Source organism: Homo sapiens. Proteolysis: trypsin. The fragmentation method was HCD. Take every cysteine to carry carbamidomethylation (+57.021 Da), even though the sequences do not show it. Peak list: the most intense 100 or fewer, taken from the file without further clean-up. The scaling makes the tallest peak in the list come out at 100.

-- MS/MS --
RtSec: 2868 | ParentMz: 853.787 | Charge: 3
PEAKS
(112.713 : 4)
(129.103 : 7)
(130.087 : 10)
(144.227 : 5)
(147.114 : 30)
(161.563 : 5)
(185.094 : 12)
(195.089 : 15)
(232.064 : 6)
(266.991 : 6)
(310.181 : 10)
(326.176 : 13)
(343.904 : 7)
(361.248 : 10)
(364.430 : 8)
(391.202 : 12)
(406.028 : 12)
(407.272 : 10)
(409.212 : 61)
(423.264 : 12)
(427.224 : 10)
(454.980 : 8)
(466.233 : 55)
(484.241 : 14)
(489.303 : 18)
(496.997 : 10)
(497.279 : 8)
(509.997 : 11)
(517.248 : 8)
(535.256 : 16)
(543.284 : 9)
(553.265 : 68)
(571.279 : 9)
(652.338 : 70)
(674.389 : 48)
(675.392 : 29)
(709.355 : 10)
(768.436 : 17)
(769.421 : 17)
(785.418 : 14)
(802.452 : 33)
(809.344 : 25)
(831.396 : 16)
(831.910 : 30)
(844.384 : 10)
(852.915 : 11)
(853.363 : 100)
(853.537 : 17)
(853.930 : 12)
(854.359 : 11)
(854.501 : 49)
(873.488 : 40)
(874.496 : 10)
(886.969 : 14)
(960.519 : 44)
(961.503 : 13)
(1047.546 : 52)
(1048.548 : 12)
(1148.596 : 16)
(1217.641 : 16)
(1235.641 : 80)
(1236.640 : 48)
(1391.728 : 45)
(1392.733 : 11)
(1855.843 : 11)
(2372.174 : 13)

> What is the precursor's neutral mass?
Multiplying (m/z − 1.00728) by 3 gives a neutral mass of 2558.339 Da.

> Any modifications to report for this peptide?
Yes. Mods: cyclisation to pyroglutamate on the N-terminus.

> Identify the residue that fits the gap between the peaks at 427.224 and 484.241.
The gap is 57.017, which matches glycine (G), residue mass 57.021.

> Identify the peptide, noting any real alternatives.
(-17.03)-QLTTGSVVQGTLGVSTSSAQGQQTLK
Probability correct: 99%
Other possibilities: none found

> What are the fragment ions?
ion	m/z
y1-H2O	129.103
y1-NH3	130.087
y1	147.114
b3	326.176
y3	361.248
b4-H2O	409.212
b4	427.224
b5-H2O	466.233
b5	484.241
y4	489.303
a6	543.284
b6-H2O	553.265
b6	571.279
b7-H2O	652.338
y6	674.389
y6 M+1	675.392
b8	769.421
y7-NH3	785.418
y7	802.452
y8	873.488
y8 M+1	874.496
y18-H2O(2+)	886.969
y9	960.519
y10	1047.546
y10 M+1	1048.548
y11	1148.596
y12-H2O	1217.641
y12	1235.641
y12 M+1	1236.640
y14	1391.728
y14 M+1	1392.733

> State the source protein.
YEATS domain-containing protein 2 (YEATS2, Q9ULM3), residues 875 to 900.

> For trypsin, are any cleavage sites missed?
Count: 0.

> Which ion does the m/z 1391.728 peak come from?
m/z 1391.728 corresponds to y14, i.e. the last 14 residues (GVSTSSAQGQQTLK), charge 1+.

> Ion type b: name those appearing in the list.
b3, b4, b5, b6 and b8.